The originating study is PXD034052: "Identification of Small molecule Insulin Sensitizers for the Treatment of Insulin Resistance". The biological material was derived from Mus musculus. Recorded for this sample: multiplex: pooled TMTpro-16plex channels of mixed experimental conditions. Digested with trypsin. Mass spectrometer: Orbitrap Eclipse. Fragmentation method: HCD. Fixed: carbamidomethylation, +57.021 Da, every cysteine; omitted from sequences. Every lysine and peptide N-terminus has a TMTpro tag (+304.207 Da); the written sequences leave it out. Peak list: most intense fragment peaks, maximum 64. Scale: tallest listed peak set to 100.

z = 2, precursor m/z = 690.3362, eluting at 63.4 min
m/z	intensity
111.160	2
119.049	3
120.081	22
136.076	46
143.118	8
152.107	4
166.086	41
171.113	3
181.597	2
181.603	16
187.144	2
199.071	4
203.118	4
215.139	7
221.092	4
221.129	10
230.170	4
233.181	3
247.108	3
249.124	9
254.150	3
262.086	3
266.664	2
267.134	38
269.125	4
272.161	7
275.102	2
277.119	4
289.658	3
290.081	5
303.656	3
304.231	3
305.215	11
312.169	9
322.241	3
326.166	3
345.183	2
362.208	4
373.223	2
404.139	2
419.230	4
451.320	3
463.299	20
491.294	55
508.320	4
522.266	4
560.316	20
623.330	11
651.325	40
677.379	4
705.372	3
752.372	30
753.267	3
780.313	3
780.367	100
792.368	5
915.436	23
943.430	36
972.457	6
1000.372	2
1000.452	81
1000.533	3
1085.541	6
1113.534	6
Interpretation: WCEYGLTF
Chance of being right: 0.99
Molecular formula: C59[13C]7H91N11[15N]2O17S
Matched intensity: 81%
Bonds covered: 7 of 7
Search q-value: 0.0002
Protein: Non-selective voltage-gated ion channel VDAC2 (Vdac2, Q60930)
Position in protein: 76-83
Taxon: Mus musculus
Order not shown by the fragments: none
Peak assignments: 120.081 (immonium F); 136.076 (immonium Y); 143.118 (int(GL-CO)); 166.086 (y1); 171.113 (int(GL)); 187.144 (int(LT-CO)); 215.139 (int(LT)); 221.092 (int(YG)); 249.124 (y2-H2O); 254.150 (int(GLT-H2O)); 262.086 (int(CE-CO)); 267.134 (y2); 272.161 (int(GLT)); 290.081 (int(CE)); 305.215 (intact tag); 362.208 (y3-H2O); 419.230 (y4-H2O); 463.299 (a1); 491.294 (b1); 623.330 (a2); 651.325 (b2); 752.372 (a3); 780.367 (b3); 915.436 (a4); 943.430 (b4); 972.457 (a5); 1000.452 (b5); 1085.541 (a6); 1113.534 (b6)